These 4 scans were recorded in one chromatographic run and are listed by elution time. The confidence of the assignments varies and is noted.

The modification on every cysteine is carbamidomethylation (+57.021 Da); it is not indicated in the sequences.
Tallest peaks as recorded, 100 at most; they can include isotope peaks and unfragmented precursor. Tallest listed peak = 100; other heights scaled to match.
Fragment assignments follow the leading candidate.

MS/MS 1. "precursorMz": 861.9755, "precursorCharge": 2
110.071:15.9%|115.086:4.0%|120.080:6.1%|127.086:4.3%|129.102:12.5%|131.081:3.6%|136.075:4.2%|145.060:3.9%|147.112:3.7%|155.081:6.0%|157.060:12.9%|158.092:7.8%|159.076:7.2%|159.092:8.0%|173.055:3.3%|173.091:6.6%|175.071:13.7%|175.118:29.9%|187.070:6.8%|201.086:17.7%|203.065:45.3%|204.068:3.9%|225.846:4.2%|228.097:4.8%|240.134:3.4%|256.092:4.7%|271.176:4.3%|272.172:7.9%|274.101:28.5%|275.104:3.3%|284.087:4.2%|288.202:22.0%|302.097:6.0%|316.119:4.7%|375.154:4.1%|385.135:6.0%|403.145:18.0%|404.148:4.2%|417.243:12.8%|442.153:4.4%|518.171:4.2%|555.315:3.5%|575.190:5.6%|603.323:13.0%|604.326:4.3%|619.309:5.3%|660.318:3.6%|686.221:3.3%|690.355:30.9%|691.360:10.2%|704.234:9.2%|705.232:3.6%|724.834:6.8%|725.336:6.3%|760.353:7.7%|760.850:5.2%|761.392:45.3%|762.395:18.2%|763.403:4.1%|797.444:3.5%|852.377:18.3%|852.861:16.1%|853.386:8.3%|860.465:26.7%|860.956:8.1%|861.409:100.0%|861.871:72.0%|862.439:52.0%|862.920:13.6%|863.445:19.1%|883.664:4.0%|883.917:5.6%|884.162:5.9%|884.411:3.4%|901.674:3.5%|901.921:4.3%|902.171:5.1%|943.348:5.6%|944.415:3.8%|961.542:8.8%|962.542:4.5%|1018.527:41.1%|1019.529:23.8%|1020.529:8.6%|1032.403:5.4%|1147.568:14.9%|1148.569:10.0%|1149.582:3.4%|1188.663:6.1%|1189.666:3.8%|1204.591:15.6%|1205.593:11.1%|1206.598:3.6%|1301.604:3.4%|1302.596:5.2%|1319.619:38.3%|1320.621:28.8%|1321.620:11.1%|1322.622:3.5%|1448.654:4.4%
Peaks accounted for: nothing assigned
Assignment: no peptide assigned
Several fragments fit a peptide of similar m/z: SDAEDGEGTVASWELR, 2+, precursor 861.38. Ions: y1 at 175.118, b2 at 203.065, b3 at 274.101, y2 at 288.202, b4 at 403.145, y3 at 417.243, b5 at 518.171, b6 at 575.190, y4 at 603.323, y5 at 690.355, b7 at 704.234, y6 at 761.392, y7 at 860.465, y9 at 1018.527, y10 at 1147.568, y11 at 1204.591, y12 at 1319.619

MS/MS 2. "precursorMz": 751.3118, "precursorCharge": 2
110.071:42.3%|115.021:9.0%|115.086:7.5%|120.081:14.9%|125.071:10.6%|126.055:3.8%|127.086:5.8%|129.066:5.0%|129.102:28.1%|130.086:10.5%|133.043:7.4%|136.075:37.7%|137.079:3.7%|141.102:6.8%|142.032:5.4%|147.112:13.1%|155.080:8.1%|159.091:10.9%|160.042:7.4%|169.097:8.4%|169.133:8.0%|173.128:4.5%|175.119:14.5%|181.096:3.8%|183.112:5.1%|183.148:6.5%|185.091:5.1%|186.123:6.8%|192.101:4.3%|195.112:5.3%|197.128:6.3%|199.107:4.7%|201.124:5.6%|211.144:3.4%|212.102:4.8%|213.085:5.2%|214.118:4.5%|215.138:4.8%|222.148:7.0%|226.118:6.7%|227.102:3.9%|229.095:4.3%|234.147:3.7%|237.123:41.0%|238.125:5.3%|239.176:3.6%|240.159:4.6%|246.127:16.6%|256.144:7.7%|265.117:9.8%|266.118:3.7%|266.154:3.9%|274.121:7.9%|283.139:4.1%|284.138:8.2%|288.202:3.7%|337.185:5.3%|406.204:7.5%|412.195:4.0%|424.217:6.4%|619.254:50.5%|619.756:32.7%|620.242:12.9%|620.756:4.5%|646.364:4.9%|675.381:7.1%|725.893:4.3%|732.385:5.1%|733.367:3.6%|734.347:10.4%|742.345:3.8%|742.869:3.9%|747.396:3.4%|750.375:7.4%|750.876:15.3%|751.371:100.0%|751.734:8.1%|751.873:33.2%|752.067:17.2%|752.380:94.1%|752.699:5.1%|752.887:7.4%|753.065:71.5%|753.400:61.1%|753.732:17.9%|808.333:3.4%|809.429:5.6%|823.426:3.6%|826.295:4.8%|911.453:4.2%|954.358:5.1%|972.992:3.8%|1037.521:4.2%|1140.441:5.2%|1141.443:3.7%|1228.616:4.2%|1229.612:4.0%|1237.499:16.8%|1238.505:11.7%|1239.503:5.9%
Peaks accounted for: nothing assigned
Assignment: none found

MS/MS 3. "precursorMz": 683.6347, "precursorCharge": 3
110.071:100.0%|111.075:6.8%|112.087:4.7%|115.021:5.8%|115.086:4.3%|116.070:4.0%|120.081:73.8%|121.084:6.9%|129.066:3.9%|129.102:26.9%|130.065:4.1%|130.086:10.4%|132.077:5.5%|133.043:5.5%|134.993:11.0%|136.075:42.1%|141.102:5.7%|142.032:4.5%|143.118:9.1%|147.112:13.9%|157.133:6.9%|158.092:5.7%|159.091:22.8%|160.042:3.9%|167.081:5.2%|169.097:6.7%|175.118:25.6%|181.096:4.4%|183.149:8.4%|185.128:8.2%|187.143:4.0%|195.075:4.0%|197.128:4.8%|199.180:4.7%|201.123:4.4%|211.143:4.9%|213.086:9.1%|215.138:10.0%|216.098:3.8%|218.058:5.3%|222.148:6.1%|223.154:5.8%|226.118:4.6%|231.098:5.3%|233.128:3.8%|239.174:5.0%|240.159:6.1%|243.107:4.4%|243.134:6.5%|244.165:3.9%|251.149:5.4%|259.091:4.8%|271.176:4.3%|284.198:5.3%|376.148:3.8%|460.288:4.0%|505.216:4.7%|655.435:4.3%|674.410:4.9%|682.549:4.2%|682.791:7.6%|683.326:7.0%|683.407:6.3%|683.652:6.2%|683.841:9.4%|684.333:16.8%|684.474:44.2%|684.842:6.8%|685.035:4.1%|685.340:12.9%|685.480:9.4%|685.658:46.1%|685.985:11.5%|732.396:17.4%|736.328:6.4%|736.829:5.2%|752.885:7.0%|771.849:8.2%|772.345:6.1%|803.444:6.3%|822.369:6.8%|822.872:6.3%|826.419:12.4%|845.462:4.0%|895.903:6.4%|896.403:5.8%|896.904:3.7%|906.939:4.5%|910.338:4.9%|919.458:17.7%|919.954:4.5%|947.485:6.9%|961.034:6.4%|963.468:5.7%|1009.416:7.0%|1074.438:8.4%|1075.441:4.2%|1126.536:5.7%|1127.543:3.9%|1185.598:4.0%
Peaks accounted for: imm H at 110.071, imm F at 120.081, imm Y at 136.075, y1-18 at 129.102, y1 at 147.112, y1-17 at 130.086, y8 at 1074.438, y12^2 at 771.849, imm F iso1 at 121.084, imm H iso1 at 111.075, y13^2 at 822.369, y11^2 at 736.328, y14^2 at 895.903, y13^2 iso1 at 822.872, y12^2 iso1 at 772.345, y14^2 iso1 at 896.403, a2 at 231.098, y11^2 iso1 at 736.829, b2 at 259.091, y8 iso1 at 1075.441, y14^2 iso2 at 896.904
Assignment: EEFTAFLHPEEYDYMK
Estimated probability: 0.70

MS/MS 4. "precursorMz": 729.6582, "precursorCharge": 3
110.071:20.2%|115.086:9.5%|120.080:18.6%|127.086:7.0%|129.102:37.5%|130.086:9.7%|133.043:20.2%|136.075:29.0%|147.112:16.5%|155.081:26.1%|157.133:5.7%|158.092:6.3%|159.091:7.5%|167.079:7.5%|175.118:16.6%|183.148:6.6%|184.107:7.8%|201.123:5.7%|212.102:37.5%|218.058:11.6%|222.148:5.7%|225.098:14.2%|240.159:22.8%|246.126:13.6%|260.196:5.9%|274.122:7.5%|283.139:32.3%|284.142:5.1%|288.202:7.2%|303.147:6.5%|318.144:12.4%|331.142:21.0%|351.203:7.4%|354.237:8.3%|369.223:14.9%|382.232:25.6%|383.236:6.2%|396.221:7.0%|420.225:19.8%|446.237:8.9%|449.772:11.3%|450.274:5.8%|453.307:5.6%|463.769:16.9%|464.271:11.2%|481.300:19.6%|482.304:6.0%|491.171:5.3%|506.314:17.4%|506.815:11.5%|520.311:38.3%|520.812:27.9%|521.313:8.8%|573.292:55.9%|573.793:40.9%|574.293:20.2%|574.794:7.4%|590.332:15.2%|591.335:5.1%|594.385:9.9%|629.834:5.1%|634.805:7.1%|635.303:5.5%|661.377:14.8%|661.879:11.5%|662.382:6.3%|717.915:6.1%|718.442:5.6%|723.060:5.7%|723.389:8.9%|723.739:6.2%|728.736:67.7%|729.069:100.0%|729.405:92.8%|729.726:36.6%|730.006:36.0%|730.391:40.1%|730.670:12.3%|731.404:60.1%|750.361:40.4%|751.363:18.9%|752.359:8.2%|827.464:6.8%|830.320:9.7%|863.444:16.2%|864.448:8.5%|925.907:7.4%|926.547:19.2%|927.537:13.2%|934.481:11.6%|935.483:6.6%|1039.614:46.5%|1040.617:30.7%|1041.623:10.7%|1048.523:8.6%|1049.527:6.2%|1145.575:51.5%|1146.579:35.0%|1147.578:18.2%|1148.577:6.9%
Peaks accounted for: nothing assigned
Assignment: no confident match

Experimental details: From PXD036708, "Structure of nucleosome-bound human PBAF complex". organism=Homo sapiens. Sample conditions: strain: Expi293F; material: purified recombinant PBAF complex bound to acetylated nucleosome; treatment: DSS cross-linking with ADP-BeF3. Cleaved with trypsin. Peptides were fragmented with HCD and the spectra were recorded on Q Exactive.